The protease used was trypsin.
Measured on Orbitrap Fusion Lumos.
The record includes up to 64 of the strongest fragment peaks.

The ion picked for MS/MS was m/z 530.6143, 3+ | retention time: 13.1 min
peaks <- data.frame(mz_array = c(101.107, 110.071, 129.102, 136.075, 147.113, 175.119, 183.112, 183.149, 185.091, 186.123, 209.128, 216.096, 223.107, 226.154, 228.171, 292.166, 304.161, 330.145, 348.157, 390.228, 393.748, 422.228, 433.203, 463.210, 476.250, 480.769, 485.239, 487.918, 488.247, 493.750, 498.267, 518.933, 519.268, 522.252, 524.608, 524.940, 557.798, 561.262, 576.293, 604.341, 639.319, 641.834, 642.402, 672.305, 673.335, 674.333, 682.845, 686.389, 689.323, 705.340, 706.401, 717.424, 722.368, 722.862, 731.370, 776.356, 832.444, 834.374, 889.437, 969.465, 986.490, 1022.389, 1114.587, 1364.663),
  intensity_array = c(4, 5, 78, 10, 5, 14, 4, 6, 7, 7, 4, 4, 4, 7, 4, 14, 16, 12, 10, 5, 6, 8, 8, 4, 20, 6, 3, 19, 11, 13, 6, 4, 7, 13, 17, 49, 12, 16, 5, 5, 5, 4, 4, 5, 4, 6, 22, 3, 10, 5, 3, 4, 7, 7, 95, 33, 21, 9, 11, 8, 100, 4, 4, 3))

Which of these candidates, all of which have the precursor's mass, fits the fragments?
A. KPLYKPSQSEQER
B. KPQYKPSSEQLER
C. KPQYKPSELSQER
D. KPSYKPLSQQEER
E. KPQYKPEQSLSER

KPSYKPLSQQEER (D).

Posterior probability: 0.99
Peak annotations: [(101.107, "a1"), (136.075, "Imm-Y"), (175.119, "y1"), (185.091, "int PS"), (209.128, "b2-NH3"), (216.096, "int SQ"), (226.154, "b2"), (292.166, "int YK"), (304.161, "y2"), (330.145, "int PSY-H2O"), (348.157, "int PSY"), (433.203, "y3"), (476.250, "b4"), (485.239, "y8-NH3 2+"), (487.918, "y12 3+"), (493.750, "y8 2+"), (524.608, "p-H2O 3+"), (524.940, "p-NH3 3+"), (557.798, "y9 2+"), (561.262, "y4"), (604.341, "b5"), (639.319, "y10 2+"), (674.333, "y11-NH3 2+"), (682.845, "y11 2+"), (686.389, "int PSYKPL"), (689.323, "y5"), (722.368, "y12-H2O 2+"), (722.862, "y12-NH3 2+"), (731.370, "y12 2+"), (776.356, "y6"), (889.437, "y7"), (969.465, "y8-NH3"), (986.490, "y8"), (1114.587, "y9"), (1364.663, "y11")]